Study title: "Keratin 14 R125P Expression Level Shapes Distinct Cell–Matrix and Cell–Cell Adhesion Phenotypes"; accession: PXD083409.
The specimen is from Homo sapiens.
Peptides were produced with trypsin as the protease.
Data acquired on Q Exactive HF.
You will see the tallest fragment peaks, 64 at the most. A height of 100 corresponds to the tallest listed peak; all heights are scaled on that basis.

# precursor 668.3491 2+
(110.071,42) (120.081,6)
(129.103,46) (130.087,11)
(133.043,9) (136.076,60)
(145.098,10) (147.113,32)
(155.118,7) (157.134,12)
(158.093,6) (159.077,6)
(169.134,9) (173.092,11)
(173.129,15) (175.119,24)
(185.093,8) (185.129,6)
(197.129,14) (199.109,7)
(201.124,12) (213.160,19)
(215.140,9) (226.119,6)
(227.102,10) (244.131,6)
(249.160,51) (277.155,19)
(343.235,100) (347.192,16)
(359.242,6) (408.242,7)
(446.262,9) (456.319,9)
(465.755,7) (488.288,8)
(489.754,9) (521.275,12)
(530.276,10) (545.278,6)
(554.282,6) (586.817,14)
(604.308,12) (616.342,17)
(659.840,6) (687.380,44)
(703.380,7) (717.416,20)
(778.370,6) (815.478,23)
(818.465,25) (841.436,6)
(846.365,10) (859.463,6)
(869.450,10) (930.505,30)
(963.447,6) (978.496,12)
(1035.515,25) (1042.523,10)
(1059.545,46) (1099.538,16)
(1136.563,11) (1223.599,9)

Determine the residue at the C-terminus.
It is arginine (R).

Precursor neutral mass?
The value is 1334.684 Da, the product of (m/z − 1.00728) and 2.

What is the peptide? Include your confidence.
YLEDKAQELAR
Est. probability: 99%

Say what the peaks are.
136.076 immonium Y; 158.093 y1-NH3; 175.119 y1; 249.160 a2; 277.155 b2; 359.242 y3; 408.242 y7++; 465.755 y8++; 488.288 y4; 521.275 y9-H2O++; 530.276 y9++; 586.817 y10++; 616.342 y5; 659.840 p-NH3++; 687.380 y6; 815.478 y7; 930.505 y8; 1042.523 y9-NH3; 1059.545 y9

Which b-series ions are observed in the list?
b2.

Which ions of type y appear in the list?
y1, y3, y4, y5, y6, y7, y8, y9 and y10.

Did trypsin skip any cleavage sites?
1 in total, after K5.